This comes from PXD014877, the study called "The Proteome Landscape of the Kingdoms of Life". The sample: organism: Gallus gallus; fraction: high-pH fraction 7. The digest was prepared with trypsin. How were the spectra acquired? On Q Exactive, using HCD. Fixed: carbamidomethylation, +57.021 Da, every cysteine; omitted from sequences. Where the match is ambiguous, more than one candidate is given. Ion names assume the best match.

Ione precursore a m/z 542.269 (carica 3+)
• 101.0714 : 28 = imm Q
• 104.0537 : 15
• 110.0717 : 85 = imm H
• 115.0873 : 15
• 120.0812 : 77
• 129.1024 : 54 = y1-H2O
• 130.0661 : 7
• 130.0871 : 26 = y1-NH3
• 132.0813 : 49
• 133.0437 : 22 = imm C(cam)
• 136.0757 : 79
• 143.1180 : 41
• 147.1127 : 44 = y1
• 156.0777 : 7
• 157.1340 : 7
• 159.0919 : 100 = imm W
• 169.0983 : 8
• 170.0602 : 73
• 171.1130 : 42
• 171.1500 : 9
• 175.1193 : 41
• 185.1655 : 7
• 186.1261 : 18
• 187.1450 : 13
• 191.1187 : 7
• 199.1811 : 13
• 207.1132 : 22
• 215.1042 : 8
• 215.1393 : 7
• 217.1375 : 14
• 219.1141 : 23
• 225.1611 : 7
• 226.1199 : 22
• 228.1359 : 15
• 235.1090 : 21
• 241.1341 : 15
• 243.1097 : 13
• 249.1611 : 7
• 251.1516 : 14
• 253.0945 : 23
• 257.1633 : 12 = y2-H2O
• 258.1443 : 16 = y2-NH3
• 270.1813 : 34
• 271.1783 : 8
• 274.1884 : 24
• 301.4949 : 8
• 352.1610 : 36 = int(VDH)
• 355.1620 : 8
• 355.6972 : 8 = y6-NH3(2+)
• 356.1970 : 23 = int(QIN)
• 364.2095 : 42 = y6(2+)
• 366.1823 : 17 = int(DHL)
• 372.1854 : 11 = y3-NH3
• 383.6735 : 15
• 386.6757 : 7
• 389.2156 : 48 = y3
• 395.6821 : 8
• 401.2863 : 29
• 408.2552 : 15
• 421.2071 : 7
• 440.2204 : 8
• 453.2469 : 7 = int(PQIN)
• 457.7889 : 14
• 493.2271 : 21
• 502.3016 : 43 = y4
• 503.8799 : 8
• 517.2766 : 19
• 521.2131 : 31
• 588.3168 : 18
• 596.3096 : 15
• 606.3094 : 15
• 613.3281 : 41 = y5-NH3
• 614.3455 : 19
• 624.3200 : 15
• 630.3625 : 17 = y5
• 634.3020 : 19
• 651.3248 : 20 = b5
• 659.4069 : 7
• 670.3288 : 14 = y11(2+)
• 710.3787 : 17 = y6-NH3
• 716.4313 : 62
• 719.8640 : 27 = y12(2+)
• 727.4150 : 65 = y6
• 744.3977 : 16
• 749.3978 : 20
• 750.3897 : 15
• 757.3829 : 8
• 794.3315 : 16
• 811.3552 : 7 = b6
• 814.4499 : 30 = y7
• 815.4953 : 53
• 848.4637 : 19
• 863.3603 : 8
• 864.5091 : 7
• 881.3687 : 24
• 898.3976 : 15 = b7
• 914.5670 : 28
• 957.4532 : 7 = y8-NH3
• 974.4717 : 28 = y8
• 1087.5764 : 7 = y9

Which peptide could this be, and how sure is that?
WVDHLCSPQINQK [confident, 99%]